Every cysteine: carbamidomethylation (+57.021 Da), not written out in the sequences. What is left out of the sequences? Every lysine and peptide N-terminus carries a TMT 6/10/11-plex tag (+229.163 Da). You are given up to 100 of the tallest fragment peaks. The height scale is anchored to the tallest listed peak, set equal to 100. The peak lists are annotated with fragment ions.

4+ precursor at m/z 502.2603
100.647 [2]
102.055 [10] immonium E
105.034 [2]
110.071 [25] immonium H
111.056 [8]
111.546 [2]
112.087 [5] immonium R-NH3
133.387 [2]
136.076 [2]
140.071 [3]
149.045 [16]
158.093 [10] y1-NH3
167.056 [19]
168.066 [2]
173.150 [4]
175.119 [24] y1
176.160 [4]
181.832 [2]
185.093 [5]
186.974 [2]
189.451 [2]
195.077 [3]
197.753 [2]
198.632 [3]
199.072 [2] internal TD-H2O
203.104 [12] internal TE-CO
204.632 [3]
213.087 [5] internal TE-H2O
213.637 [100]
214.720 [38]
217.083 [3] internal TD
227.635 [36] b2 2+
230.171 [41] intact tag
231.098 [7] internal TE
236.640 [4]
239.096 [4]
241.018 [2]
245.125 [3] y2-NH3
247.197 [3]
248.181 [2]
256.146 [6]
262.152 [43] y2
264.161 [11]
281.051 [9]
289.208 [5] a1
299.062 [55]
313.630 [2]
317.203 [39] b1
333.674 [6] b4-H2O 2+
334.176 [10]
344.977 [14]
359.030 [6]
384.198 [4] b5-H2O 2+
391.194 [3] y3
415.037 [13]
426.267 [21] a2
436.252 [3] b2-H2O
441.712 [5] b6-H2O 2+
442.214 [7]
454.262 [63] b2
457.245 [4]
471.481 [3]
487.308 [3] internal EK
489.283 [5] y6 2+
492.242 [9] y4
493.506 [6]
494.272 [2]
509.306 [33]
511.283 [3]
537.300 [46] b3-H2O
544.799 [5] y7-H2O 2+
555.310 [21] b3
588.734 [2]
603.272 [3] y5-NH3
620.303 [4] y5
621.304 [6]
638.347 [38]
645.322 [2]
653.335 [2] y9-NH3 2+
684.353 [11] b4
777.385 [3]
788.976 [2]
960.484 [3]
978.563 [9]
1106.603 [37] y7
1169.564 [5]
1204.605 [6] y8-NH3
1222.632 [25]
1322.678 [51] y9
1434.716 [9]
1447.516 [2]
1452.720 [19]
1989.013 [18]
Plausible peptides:
#1 SHTETDEKQTESR (confident, 99%)
Mods: only the fixed ones | Formula: C76[13C]8H138N22[15N]2O32 | Precursor error: +0.1 ppm | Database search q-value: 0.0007 | Protein: PHD finger protein 21A (PHF21A, Q96BD5) | Location: 335-347 | Protein's organism: Homo sapiens | Observed mass: 2005.012 Da | Order not shown by the fragments: T5-D6

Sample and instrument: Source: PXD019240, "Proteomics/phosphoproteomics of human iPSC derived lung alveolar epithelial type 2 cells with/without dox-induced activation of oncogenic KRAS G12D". Biological source: Homo sapiens. Sample conditions: strain: iPSC line with NKX2-1 GFP and SFTPC tdTomato reporters; material: iPSC-derived alveolar epithelial type 2 cells; genotype: doxycycline-inducible KRAS G12D in AAVS1; extract: whole proteome; tmt mix: doxycycline vs vehicle. Digestion was done with trypsin. Analysis was carried out on Q Exactive HF-X. Note that fragments of known charge are reported as if singly charged.